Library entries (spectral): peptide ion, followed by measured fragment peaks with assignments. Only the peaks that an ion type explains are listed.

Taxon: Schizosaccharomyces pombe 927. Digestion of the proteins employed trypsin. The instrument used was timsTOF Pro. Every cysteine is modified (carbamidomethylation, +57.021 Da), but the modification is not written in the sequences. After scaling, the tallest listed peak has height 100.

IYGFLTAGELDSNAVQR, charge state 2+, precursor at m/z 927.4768
334.177(40.8) <b3>|481.250(73.4) <b4>|566.337(9.3) <a5>|594.325(27.4) <b5>|621.804(6.9) <y12-H2O^2>|674.358(96.8) <y6>|677.365(21.9) <b6-H2O>|695.374(11.6) <b6>|748.396(16.1) <b7-H2O>|766.416(7.2) <b7>
789.387(72.3) <y7>|902.475(16.8) <y8>|918.972(21.9) <precursor-NH3^2>|1088.538(100.0) <y10>|1159.566(59.5) <y11>|1260.622(23.8) <y12>|1722.864(22.7) <y16-H2O>|1740.855(22.3) <y16>
Confidence in the match: 99%

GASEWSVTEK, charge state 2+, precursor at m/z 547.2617
377.200(41.5) <y3>|563.302(93.2) <y5>|749.378(100.0) <y6>|878.424(33.6) <y7>|965.460(27.3) <y8>
Confidence in the match: 99%

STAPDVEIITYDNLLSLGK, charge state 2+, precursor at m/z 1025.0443
404.252(7.3) <y4>|517.329(4.2) <y5>|543.275(6.6) <a6>|571.266(9.9) <b6>|700.321(7.1) <b7>|813.398(13.0) <b8>|859.495(8.4) <y8>|1022.549(7.6) <y9>|1123.590(15.8) <y10>|1789.962(100.0) <y16>
2049.078(37.5) <precursor>
Confidence in the match: 99%

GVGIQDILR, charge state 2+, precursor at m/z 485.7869
214.118(3.9) <b3>|271.178(3.5) <y2-NH3>|357.179(4.3) <internal IQD>|384.256(2.1) <y3-NH3>|399.233(3.2) <y7-NH3^2>|401.288(27.0) <y3>|414.201(8.4) <internal GIQD>|470.264(2.8) <internal IQDI>|499.284(7.8) <y4-NH3>|516.313(39.3) <y4>
626.366(9.1) <y5-H2O>|627.344(18.3) <y5-NH3>|644.371(90.7) <y5>|757.457(14.9) <y6>|796.473(4.0) <y7-H2O>|797.443(6.6) <y7-NH3>|814.476(100.0) <y7>
Confidence in the match: 99%

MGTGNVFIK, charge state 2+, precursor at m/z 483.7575
260.195(12.0) <y2>|407.267(32.2) <y3>|506.334(29.7) <y4>|660.369(10.1) <y6-NH3>|677.400(34.0) <y6>|778.444(19.6) <y7>|817.451(32.5) <y8-H2O>|835.467(100.0) <y8>
Confidence in the match: 99%

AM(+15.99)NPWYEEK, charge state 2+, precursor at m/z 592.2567
276.152(13.0) <y2>|333.122(16.8) <b3>|387.189(46.6) <y3-H2O>|398.184(40.7) <internal NPW>|422.152(32.6) <internal YEE>|426.200(22.0) <y6^2>|561.246(31.7) <internal NPWY>|568.261(63.8) <y4>|705.290(26.1) <internal PWYEE>|754.332(16.7) <y5>
851.399(100.0) <y6>|947.424(12.8) <y7-H2O>|965.444(60.3) <y7>|1048.471(14.7) <y8-CH4SO>
Confidence in the match: 99%